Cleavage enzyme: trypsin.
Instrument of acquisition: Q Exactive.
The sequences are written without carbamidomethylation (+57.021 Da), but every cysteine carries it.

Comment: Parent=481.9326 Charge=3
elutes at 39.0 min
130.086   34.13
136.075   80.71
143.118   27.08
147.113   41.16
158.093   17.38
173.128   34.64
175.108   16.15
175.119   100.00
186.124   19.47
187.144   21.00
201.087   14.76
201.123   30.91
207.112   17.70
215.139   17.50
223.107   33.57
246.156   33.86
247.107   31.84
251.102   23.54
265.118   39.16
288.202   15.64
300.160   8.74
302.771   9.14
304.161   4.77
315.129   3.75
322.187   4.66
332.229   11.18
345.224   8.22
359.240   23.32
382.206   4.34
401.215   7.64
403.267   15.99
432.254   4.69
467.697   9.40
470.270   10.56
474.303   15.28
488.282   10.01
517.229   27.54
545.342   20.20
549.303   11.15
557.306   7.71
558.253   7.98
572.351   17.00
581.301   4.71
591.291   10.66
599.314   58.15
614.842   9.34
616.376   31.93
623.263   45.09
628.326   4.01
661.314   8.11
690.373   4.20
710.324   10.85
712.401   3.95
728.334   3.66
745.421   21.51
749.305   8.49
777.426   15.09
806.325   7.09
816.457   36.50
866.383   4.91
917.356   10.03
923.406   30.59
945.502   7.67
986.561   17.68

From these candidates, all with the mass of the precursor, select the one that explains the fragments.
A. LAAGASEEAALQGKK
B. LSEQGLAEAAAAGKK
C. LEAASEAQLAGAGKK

It is B, LSEQGLAEAAAAGKK. Matching the b and y ions to the spectrum gives 2 for A, 11 for B and 3 for C.

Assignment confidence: 99%
Peak labels:
147.113	y1
816.457	y9
173.128	a2
130.086	y1-NH3
616.376	y7
201.123	b2
745.421	y8
545.342	y6
986.561	y11
403.267	y4
474.303	y5
332.229	y3
549.303	y12-NH3^2
628.326	b6
315.129	int. EQG